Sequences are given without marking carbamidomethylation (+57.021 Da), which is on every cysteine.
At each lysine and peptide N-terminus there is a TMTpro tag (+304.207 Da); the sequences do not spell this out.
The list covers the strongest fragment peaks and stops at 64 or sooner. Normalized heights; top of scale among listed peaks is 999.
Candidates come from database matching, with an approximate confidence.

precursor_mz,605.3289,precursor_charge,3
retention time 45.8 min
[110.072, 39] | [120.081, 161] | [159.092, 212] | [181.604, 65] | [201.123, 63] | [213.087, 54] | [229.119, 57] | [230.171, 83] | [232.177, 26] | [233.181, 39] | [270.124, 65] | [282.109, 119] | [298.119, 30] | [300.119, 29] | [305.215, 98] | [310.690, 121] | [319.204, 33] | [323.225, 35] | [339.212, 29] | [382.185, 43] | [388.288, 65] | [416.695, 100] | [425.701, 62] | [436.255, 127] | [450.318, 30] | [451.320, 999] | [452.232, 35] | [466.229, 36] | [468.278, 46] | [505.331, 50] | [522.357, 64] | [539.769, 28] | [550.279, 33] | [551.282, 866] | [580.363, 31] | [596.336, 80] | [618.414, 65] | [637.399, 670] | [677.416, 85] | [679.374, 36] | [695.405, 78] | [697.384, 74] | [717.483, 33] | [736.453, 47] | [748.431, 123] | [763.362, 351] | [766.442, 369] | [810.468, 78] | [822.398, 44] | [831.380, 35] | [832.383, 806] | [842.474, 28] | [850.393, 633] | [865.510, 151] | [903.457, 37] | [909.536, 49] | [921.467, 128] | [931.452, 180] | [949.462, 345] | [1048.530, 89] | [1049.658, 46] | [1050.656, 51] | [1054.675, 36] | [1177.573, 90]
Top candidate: MDPDSVVEWK (prob. 99%)
Modifications: only the fixed ones
Monoisotopic mass: 1812.9577 Da
Cleavages seen: 8 of 9
From protein: ORC ubiquitin ligase 1 (Obi1, Q8K2Y0)
Protein positions: 152-161
Organism: Mus musculus
Ion assignments: 159.092 [imm(W)] | 201.123 [int. VE-CO] | 213.087 [int. DP] | 229.119 [int. VE] | 282.109 [int. PDS-H2O] | 300.119 [int. PDS] | 305.215 [tag ion] | 310.690 [y(2)-NH3 2+] | 319.204 [y(2) 2+] | 436.255 [b(1)] | 451.320 [y(1)] | 551.282 [b(2)] | 637.399 [y(2)] | 748.431 [y(3)-H2O] | 763.362 [b(4)] | 766.442 [y(3)] | 822.398 [a(5)] | 832.383 [b(5)-H2O] | 850.393 [b(5)] | 865.510 [y(4)] | 921.467 [a(6)] | 931.452 [b(6)-H2O] | 949.462 [b(6)] | 1048.530 [b(7)] | 1177.573 [b(8)]

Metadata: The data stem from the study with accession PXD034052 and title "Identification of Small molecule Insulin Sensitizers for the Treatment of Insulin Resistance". Sample origin: Mus musculus. Reduction, alkylation, SP3 cleanup, trypsin/Lys-C digestion, TMTpro-16plex labelling, pooling, basic pH reverse-phase fractionation (24 fractions, 12 analysed), stage-tip desalting, LC-MS/MS on Orbitrap Eclipse. Recorded for this sample: multiplex: pooled TMTpro-16plex channels of mixed experimental conditions. The peptides come from proteins digested with trypsin. Spectra from Orbitrap Eclipse, fragmentation method HCD.